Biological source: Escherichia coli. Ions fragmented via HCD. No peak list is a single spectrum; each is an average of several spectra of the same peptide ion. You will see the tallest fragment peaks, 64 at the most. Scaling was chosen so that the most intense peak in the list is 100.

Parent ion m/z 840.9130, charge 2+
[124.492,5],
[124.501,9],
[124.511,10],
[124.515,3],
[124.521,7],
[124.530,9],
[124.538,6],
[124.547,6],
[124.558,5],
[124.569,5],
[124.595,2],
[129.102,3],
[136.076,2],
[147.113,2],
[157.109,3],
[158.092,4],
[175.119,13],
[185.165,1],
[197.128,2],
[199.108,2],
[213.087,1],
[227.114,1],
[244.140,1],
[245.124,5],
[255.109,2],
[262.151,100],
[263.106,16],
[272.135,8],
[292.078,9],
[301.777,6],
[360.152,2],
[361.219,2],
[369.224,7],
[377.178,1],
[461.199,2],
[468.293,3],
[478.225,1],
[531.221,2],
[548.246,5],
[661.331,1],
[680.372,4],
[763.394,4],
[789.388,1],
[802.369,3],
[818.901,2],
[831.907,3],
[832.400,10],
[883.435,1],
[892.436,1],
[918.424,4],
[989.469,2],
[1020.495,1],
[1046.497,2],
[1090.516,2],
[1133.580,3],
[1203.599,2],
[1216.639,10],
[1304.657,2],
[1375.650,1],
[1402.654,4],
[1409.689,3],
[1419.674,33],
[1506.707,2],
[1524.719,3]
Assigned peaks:
m/z 175.12: y1 +R
m/z 262.15: y2 +S
m/z 377.18: y3 +D
m/z 478.23: y4 +T
m/z 763.39: y7 +ATI
m/z 892.44: y8 +E
m/z 1020.50: y9 +Q
m/z 1133.58: y10 +L
m/z 1409.69: y12 +FE
m/z 1524.72: y13 +D
m/z 272.14: b2 +RD
m/z 548.25: b4 +FE
m/z 661.33: b5 +L
m/z 789.39: b6 +Q
m/z 918.42: b7 +E
m/z 989.47: b8 +A
m/z 1090.52: b9 +T
m/z 1203.60: b10 +I
m/z 1304.66: b11 +T
m/z 1419.67: b12 +D
m/z 1506.71: b13 +S
m/z 157.11: y1-18
m/z 158.09: y1-17
m/z 245.12: y2-17
m/z 360.15: y3-17
m/z 461.20: y4-17
m/z 255.11: b2-17
m/z 531.22: b4-17
m/z 1402.65: b12-17
m/z 244.14: a2
m/z 831.91: parent-18(2+)
m/z 832.40: parent-17(2+)
m/z 263.11: internal DF
Peptide call: RDFELQEATITDSR
Reliability: 99%
PTMs: none
Molecular formula: C70H113N21O27
Theoretical neutral mass: 1679.8115 Da
Matched intensity: 65%